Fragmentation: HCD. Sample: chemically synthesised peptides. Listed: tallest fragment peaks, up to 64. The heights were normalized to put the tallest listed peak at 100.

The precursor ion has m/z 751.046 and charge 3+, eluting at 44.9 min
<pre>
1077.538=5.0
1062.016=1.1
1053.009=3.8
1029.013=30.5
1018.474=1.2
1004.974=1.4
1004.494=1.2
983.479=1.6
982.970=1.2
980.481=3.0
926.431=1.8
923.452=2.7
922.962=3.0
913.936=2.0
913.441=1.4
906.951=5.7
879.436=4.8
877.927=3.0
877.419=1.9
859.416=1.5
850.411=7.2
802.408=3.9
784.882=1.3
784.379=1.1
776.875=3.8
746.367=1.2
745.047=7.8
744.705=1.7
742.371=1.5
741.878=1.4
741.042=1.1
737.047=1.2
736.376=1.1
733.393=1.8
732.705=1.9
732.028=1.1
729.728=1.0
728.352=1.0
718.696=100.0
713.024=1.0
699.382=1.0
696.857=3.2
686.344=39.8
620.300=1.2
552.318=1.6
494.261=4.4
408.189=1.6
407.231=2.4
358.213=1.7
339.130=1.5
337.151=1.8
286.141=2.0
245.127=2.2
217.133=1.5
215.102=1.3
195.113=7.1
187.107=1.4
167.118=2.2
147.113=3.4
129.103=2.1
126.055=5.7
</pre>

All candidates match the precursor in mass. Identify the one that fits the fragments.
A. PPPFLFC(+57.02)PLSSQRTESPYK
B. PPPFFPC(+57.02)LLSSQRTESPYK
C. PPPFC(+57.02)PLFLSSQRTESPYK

(A)
In terms of matched b and y ions, the counts are 17 for A, 12 for B and 11 for C.

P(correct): 0.99
Fragment matches: [(129.10, "y1-H2O"), (147.11, "y1"), (167.12, "a2"), (195.11, "b2"), (358.21, "int(PFL)"), (407.23, "y3"), (494.26, "y4"), (552.32, "b5"), (686.34, "y17+++"), (696.86, "y12++"), (699.38, "b6"), (718.70, "y18+++"), (745.05, "precursor-H2O+++"), (776.88, "y13++"), (850.41, "y14++"), (859.42, "b7"), (879.44, "b15++"), (906.95, "y15++"), (922.96, "b16++"), (980.48, "y16++"), (1029.01, "y17++"), (1053.01, "b18++"), (1077.54, "y18++")]